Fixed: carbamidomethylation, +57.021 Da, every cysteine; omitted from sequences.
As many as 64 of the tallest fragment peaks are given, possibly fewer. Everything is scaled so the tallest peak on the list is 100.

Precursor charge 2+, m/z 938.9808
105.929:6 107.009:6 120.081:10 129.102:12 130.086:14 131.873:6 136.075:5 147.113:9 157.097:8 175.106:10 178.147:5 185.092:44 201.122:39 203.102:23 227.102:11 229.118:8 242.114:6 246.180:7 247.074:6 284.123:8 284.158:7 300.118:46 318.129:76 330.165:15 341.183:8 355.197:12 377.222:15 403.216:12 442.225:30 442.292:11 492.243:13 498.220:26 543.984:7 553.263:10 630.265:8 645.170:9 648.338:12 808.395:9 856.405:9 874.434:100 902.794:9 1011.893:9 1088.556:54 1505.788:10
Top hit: TTDITGTVTLPEGVDMVK 0.99
Mass error: -1.5 ppm; Intensity explained: 73%; Bond coverage: 9 of 17; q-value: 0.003; Order not fixed by the main ion series: I4-V8, T9-L10, P11-E12, G13-V14
Fragment annotation:
m/z 147.113: y1
m/z 246.180: y2
m/z 377.222: y3
m/z 492.243: y4
m/z 648.338: y6
m/z 874.434: y8
m/z 1088.556: y10
m/z 203.102: b2
m/z 318.129: b3
m/z 129.102: y1-H2O
m/z 130.086: y1-NH3
m/z 185.092: b2-H2O
m/z 300.118: b3-H2O
m/z 175.106: a2
m/z 157.097: internal-GV
m/z 201.122: internal-TV
m/z 227.102: internal-PE
m/z 229.118: internal-DI
m/z 247.074: internal-DM
m/z 284.123: internal-PEG
m/z 330.165: internal-TDI
m/z 498.220: internal-PEGVD

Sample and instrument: Recorded for this sample: material: cell pellet. Proteolytic enzyme: trypsin. Source instrument: Q Exactive.